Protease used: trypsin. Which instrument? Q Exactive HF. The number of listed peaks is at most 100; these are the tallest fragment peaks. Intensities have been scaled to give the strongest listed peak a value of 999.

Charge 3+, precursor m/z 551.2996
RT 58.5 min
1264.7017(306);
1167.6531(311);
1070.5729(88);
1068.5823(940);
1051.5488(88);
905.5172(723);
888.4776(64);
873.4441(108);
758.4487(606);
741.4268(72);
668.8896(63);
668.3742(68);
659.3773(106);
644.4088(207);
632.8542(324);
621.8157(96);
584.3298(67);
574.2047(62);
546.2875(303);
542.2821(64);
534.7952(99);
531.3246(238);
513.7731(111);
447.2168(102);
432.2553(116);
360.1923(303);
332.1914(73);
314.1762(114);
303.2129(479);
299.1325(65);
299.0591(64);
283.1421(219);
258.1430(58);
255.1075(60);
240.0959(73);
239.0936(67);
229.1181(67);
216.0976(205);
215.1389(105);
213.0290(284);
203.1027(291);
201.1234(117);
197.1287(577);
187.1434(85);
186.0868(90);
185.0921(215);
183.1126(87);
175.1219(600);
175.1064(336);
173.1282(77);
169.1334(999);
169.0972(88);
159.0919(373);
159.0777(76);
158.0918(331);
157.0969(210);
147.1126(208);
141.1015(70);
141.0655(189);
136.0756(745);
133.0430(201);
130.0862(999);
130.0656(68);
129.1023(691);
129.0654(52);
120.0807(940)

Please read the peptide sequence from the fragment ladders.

Neutral precursor mass: 1650.877 Da, from m/z 551.2996 at charge 3+.

y ladder (C-terminus first), start = water + proton (19.018):
y1 175.1219: +156.1041 = R
y2 303.2129: +128.0910 = K
y3 432.2553: +129.0424 = E
y4 531.3246: +99.0693 = V
y5 644.4088: +113.0842 = L/I
y6 758.4487: +114.0399 = N
y7 905.5172: +147.0685 = F
y8 1068.5823: +163.0651 = Y
y9 1167.6531: +99.0708 = V
y10 1264.7017: +97.0486 = P
From the final y ion to the whole peptide (MH+): 387.18 = an open gap

Partial sequence: [387.18 Da]PVYFNLVEKR. Leu and Ile weigh the same, so both are written L.

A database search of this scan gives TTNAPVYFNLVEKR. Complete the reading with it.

Gap 387.18 -> TTNA (387.175)
Calculated mass 1650.873 Da; observed 1650.877 Da.

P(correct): 99%
Explained peaks:
169.13 → int(PV-CO)
120.08 → imm F
1068.58 → y8
136.08 → imm Y
905.52 → y7
758.45 → y6
175.12 → y1
197.13 → int(PV)
303.21 → y2
175.11 → a2
158.09 → y1-NH3
632.85 → y10^2
1167.65 → y9
1264.70 → y10
360.19 → int(PVY)
203.10 → b2
531.32 → y4
283.14 → int(NAP)
185.09 → b2-H2O
644.41 → y5
216.10 → int(TN)
201.12 → int(VE-CO)
432.26 → y3
534.80 → y8^2
186.09 → int(NA)
1051.55 → y8-NH3
169.10 → int(AP)
741.43 → y6-NH3
141.10 → int(AP-CO)
668.37 → y11^2
229.12 → int(VE)
584.33 → y9^2
299.13 → b3-H2O
258.14 → int(EK)